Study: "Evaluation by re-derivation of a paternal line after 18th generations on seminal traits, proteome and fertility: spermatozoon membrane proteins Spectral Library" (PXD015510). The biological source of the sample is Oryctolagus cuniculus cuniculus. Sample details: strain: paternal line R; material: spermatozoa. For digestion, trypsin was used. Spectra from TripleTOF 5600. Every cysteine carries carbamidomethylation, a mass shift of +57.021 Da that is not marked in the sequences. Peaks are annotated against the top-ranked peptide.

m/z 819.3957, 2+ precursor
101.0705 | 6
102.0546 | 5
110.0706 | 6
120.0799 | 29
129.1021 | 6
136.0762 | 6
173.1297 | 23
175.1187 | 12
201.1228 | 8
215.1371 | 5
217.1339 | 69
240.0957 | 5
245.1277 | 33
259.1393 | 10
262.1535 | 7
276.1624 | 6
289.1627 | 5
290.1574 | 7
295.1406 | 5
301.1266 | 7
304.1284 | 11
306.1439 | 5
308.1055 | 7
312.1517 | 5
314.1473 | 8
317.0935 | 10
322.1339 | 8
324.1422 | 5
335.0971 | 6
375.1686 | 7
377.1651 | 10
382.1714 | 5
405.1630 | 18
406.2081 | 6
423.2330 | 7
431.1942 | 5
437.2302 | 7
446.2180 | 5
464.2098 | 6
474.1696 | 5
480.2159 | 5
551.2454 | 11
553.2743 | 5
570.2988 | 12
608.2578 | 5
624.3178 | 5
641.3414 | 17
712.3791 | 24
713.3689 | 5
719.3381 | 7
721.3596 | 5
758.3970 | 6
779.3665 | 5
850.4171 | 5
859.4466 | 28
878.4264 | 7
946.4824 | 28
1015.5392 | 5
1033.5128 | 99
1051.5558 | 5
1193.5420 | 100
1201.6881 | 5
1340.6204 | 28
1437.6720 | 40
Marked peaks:
y1+: 175.1187
y2+: 276.1624
y3+: 423.2330
y4+: 570.2988
y5+: 641.3414
y6+: 712.3791
y7+: 859.4466
y8+: 946.4824
y9+: 1033.5128
y10+: 1193.5420
y11+: 1340.6204
y12+: 1437.6720
y12++: 719.3381
b2+: 201.1228
y2-NH3+: 259.1393
y3-NH3+: 406.2081
y4-NH3+: 553.2743
y5-NH3+: 624.3178
a2+: 173.1297
internal-PF-CO: 217.1339
internal-PF: 245.1277
internal-SFA: 306.1439
internal-FC: 308.1055
Imm-F: 120.0799
Potential peptides:
#1 TVPFCSSFAAFFTR: 0.99
Molecular formula: C77H108N18O20S
Precursor mass error: +3.7 ppm
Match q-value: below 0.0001
Organism: Oryctolagus cuniculus
Precursor neutral mass: 1636.777 Da
Order taken from the database: T1-V2